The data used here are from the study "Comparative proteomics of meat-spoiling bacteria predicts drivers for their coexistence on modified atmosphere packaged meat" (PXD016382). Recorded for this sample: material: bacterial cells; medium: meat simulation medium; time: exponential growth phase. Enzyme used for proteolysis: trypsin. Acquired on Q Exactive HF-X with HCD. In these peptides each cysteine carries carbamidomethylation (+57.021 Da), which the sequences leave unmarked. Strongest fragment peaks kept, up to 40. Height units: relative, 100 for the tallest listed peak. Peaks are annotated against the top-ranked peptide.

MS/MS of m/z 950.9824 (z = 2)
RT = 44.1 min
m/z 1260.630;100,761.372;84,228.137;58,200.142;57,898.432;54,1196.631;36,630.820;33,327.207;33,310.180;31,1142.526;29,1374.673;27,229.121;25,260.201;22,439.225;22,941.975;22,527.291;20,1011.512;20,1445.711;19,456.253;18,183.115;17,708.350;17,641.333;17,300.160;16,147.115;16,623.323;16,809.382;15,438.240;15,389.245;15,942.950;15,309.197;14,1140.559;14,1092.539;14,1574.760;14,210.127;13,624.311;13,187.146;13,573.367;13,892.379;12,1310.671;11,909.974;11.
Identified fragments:
147.12: y(1)
260.20: y(2)
389.25: y(3)
573.37: y(5)
1092.54: y(9)
1260.63: y(11)
630.82: y(11) 2+
1374.67: y(12)
1445.71: y(13)
1574.76: y(14)
228.14: b(2)
327.21: b(3)
456.25: b(4)
527.29: b(5)
641.33: b(6)
1196.63: y(11)-CH4SO
1310.67: y(12)-CH4SO
210.13: b(2)-H2O
309.20: b(3)-H2O
310.18: b(3)-NH3
438.24: b(4)-H2O
439.23: b(4)-NH3
623.32: b(6)-H2O
624.31: b(6)-NH3
200.14: a(2)
941.98: precursor-H2O 2+
229.12: int VE
300.16: int VEA
Assignment: QVVEANPANM(ox)EEALEIK
Assignment confidence: 0.99
Elemental formula: C80H133N21O30S | Mass error: +13.4 ppm | Intensity explained: 70% | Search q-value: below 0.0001 | Protein: Elongation factor Ts (tsf, A0AAW8RBL8) | Neutral mass: 1899.950 Da | Stretches of unproven order: Q1-V2, P7-A8, N9-E12, A13-L14
Probable second peptide in the scan: IGDSDFQEIHPCESLR/2 at m/z 951.95, with y(6) 761.37, b(8) 892.38, y(7) 898.43, y(8) 1011.51, y(9) 1140.56, b(10) 1142.53